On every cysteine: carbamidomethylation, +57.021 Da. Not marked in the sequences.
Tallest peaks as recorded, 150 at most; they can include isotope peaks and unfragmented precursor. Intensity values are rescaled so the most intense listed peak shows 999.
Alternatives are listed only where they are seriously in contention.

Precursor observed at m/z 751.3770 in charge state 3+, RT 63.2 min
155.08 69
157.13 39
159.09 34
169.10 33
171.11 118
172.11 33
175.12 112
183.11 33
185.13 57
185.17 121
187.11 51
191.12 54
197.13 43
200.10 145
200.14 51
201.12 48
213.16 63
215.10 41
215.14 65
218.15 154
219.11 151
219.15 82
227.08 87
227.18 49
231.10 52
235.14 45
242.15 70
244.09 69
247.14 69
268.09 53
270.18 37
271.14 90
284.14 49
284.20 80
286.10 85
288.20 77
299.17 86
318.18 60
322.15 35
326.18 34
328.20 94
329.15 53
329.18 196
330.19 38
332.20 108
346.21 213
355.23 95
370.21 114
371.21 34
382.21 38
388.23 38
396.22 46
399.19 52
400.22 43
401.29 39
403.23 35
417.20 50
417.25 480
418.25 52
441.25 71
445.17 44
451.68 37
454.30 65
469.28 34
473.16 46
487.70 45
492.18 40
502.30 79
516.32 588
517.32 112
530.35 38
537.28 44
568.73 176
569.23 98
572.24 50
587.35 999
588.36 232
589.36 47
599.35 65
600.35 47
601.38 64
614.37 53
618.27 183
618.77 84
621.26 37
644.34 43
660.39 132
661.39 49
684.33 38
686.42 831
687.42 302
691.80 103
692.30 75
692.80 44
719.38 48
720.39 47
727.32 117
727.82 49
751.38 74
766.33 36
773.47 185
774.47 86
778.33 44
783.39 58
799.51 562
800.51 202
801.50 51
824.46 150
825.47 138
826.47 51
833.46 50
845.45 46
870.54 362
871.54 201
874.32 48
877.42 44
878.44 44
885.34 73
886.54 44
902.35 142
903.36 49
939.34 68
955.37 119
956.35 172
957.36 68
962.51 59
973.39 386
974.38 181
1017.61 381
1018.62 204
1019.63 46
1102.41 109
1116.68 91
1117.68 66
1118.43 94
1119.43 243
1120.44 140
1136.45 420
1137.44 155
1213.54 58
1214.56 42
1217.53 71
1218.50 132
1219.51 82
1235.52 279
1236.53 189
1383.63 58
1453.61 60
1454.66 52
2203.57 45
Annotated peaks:
int AL-CO: 157.13
int VA: 171.11
int AQ-CO: 172.11
int AL: 185.13
int LV-CO: 185.17
a2: 187.11
int FA-CO: 191.12
int AQ: 200.10
y2-H2O: 200.14
y2-NH3: 201.12
int LV: 213.16
b2: 215.10
y2: 218.15
int FA: 219.11
int VF-CO: 219.15
int AVA: 242.15
int NE: 244.09
int VF: 247.14
int AQA: 271.14
int ALV: 284.20
int VAQ: 299.17
int VFA: 318.18
y3-H2O: 328.20
b3: 329.15
y3-NH3: 329.18
y3-NH3 M+1: 330.19
int FAL: 332.20
y3: 346.21
int ALVA: 355.23
int AVAQ: 370.21
y4-NH3: 400.22
y4: 417.25
y4 M+1: 418.25
int NENS: 445.17
int DNEN: 473.16
y5: 516.32
y5 M+1: 517.32
b5: 572.24
y6: 587.35
y6 M+1: 588.36
y6 M+2: 589.36
y7: 686.42
y7 M+1: 687.42
precursor^3: 751.38
y8: 799.51
y8 M+1: 800.51
y8 M+2: 801.50
y9: 870.54
y9 M+1: 871.54
b8: 902.35
b8 M+1: 903.36
b9-H2O: 955.37
b9-NH3: 956.35
b9-NH3 M+1: 957.36
b9: 973.39
y10: 1017.61
y10 M+1: 1018.62
y10 M+2: 1019.63
y11: 1116.68
y11 M+1: 1117.68
b10-H2O: 1118.43
b10-NH3: 1119.43
b10: 1136.45
b10 M+1: 1137.44
b11-NH3: 1218.50
b11-NH3 M+1: 1219.51
b11: 1235.52
b11 M+1: 1236.53
Interpretation: VDNENSQDAYVFALVAVAQAK, 0.99
Modified residues: none
Chemical formula: C99H154N26O34
Cleavages seen: 15 of 20
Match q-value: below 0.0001

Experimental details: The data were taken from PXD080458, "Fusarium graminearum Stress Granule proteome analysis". Sample origin: Fusarium graminearum. Sample conditions: extract: stress granule-enriched fraction. Digestion enzyme: trypsin. For these measurements the instrument was Q Exactive.